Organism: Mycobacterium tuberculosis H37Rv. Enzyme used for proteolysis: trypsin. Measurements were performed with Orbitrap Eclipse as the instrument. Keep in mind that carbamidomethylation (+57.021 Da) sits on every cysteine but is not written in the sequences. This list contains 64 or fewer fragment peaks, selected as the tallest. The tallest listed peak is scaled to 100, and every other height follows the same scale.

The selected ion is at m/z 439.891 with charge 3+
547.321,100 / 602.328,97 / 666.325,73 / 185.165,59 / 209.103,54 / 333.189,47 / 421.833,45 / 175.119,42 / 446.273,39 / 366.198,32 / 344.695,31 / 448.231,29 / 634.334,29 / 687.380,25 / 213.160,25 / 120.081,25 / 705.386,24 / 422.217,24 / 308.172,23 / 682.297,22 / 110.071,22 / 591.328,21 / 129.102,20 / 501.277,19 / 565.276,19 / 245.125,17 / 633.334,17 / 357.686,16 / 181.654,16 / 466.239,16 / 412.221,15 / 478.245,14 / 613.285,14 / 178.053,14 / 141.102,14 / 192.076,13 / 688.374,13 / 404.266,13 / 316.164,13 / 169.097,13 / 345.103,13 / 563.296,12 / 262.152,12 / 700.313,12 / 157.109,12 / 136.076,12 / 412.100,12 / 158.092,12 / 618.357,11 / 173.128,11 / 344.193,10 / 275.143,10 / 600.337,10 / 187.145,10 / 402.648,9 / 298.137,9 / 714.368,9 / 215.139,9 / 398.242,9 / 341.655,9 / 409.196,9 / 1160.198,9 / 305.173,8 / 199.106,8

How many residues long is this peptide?
13 residues.

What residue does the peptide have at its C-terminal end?
Arginine, R.

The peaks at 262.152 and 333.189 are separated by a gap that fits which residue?
Observed difference: 71.037. Matching residue: alanine (A). Residue mass: 71.037.

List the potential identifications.
1. AHVGTM(ox)SATLASR [high]

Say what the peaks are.
y1 = 175.12, y2 = 262.15, y3 = 333.19, y4 = 446.27, y5 = 547.32, y6 = 618.36, y7 = 705.39, b2 = 209.10, b3 = 308.17, b5 = 466.24, b6 = 613.29, b7 = 700.31, y1-H2O = 157.11, y1-NH3 = 158.09, y2-NH3 = 245.13, y3-NH3 = 316.16, y7-H2O = 687.38, y7-H2O^2+ = 344.19, b5-H2O = 448.23, b6-H2O^2+ = 298.14, b7-H2O = 682.30, b7-H2O^2+ = 341.66, internal-TL-CO = 187.15, internal-TL = 215.14, imm. H = 110.07

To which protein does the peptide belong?
ATP synthase subunit b (atpF, P9WPV5), residues 146 to 158.